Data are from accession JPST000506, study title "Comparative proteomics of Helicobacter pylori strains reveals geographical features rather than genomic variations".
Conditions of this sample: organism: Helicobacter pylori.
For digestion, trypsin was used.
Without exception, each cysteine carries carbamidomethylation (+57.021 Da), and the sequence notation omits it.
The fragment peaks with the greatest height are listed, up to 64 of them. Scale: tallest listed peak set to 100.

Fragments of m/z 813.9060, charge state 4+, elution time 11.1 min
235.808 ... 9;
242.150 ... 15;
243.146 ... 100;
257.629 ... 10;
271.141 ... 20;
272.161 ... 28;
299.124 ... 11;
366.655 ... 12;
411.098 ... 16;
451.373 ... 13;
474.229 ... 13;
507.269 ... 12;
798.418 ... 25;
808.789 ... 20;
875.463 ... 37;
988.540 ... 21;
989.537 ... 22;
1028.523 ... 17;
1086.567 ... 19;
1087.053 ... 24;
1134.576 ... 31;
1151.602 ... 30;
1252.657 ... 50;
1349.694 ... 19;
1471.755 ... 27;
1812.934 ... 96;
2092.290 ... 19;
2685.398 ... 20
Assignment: SIAYGIAQSCFNQGATLAFTYLNESLEKR
Estimated confidence: low
Marked peaks:
mz,ion
1812.934,y16
1252.657,y10
875.463,y7
1134.576,y9-NH3
1151.602,y9
272.161,b3
989.537,y8 isotope
988.540,y8
242.150,internal-GIA
474.229,b5-H2O